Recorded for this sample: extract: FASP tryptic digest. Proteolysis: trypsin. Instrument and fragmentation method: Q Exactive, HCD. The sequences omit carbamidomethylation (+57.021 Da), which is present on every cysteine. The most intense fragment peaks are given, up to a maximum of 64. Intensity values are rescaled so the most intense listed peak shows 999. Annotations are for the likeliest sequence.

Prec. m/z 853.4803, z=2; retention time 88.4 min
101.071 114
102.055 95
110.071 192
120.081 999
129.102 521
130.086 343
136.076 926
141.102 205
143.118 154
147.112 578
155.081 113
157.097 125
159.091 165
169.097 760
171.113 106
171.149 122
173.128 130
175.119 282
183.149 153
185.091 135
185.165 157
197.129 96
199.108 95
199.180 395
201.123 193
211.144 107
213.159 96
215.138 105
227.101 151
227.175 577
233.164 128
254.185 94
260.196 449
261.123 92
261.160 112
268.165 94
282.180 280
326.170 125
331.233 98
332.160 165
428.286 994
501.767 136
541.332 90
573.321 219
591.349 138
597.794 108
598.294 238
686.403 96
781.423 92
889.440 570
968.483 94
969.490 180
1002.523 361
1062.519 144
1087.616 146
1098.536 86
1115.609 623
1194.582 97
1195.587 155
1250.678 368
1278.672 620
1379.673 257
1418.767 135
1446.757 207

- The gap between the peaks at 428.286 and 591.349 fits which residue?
  gap=163.063; residue=tyrosine (Y); residue mass=163.063

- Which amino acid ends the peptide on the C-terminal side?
  Residue: lysine (K).

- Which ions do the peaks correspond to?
  y1 147.112
y2 260.196
y3 331.233
y4 428.286
y5 591.349
b7 889.440
b8 1002.523
b8^2 501.767
b9 1115.609
b10 1278.672
b12 1446.757
y1-H2O 129.102
y1-NH3 130.086
a2 201.123
a9 1087.616
a10 1250.678
a12 1418.767
int. PA-CO 141.102
int. PA 169.097
int. LL-CO 199.180
int. LL 227.175
int. YP 261.123
int. PAI 282.180
int. YPA 332.160
imm. E 102.055
imm. F 120.081
imm. Y 136.076

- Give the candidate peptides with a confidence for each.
  #1 IDRLEFDLLYPAIK	0.99

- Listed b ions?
  b7, b8, b9, b10 and b12.